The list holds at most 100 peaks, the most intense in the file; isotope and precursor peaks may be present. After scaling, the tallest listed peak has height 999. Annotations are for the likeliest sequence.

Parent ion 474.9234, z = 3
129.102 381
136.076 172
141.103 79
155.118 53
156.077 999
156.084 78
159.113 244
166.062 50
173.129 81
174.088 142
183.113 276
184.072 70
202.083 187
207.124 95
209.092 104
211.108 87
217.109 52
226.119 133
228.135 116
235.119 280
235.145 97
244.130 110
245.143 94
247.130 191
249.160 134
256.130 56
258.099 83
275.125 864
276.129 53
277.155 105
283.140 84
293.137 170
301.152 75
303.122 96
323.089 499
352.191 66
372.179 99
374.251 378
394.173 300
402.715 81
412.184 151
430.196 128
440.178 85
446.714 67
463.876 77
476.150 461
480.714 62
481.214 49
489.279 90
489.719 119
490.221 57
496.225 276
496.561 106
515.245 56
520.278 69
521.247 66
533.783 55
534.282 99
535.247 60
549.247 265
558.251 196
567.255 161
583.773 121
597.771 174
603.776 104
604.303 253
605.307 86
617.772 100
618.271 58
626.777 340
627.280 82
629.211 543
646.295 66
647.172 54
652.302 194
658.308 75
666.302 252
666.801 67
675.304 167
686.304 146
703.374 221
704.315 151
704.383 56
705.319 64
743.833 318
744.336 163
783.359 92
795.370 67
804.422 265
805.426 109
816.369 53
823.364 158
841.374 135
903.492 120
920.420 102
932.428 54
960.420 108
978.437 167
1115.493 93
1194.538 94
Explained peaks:
y3	374.251
y4	489.279
y4++	245.143
y5	604.303
y6	703.374
y6++	352.191
y7	804.422
y7++	402.715
y8	903.492
y9++	533.783
b2	244.130
b4	520.278
b2-H2O	226.119
imm Y	136.076
y5 isotope	605.307
y6 isotope	704.383
y7 isotope	805.426
Peptide: DKLYVTVDDKRA
P(correct): 0.90
Other candidates: nothing close
Mods: none; Monoisotopic mass: 1421.7514 Da; Protein: Cleavage and polyadenylation specificity factor 73 isoform X1 (LOC113501978, A0A7E5WG57); Position in protein: 632-643; Taxon: Trichoplusia ni; Precursor neutral mass: 1421.748 Da; Stretches of unproven order: D1-K2, K10-A12

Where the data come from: The sample was taken from Trichoplusia ni. The sample: strain: High Five cells; material: purified recombinant human UBR4/KCMF1/CALM1 complex with copurified insect proteins; extract: HisTrap affinity and size-exclusion purification. Peptides were produced with Asp-N as the protease. The mass spectrometer used was Orbitrap Exploris 480, with HCD as the fragmentation method.